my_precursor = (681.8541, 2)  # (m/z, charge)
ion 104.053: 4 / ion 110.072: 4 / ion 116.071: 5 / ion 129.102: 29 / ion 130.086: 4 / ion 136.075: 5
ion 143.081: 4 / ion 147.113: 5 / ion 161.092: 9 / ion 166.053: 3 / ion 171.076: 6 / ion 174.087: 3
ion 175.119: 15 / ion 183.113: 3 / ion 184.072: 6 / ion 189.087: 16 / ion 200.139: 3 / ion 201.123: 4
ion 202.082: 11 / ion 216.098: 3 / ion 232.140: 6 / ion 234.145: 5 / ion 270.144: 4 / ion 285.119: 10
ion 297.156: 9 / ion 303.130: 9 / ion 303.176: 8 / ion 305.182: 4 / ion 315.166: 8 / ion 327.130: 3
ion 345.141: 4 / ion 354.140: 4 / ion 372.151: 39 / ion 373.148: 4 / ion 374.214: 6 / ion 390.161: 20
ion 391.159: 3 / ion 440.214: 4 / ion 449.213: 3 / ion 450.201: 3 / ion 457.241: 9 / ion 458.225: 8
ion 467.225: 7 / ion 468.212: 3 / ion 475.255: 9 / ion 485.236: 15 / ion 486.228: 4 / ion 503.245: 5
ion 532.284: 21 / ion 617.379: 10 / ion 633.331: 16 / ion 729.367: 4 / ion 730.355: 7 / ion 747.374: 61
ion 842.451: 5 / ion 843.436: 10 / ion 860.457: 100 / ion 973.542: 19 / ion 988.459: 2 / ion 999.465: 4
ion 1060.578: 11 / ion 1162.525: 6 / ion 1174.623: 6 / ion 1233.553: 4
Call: STNSIINTGTAAGR
Estimated confidence: 99%
Could also be: none in contention
Modifications: none; Chemical formula: C54H95N19O22; Mass error: +2.7 ppm; Bond coverage: 11 of 13; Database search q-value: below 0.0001; Protein: succinate dehydrogenase (sdhA, Q1D6J1); Position in protein: 208-221; Measured neutral mass: 1361.694 Da
Explained peaks: y1 = 175.119, y2 = 232.140, y3 = 303.176, y4 = 374.214, y6 = 532.284, y7 = 633.331, y8 = 747.374, y9 = 860.457, y10 = 973.542, y11 = 1060.578, y12 = 1174.623, b2 = 189.087, b3 = 303.130, b4 = 390.161, b5 = 503.245, y8-18 = 729.367, y9-18 = 842.451, y9-17 = 843.436, b2-18 = 171.076, b3-18 = 285.119, b4-18 = 372.151, b5-18 = 485.236, a2 = 161.092, int AA = 143.081, int NS-28 = 174.087, int SI-18 = 183.113, int NS-18 = 184.072, int SI = 201.123, int NS = 202.082, int TN = 216.098, int NSI-18 = 297.156, int NSI = 315.166

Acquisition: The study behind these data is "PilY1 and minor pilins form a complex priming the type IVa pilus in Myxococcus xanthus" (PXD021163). The sample comes from Myxococcus xanthus DK 1622. The sample: strain: DK1622 derivative. Enzymatic digestion was performed using trypsin. Instrument used: Q Exactive.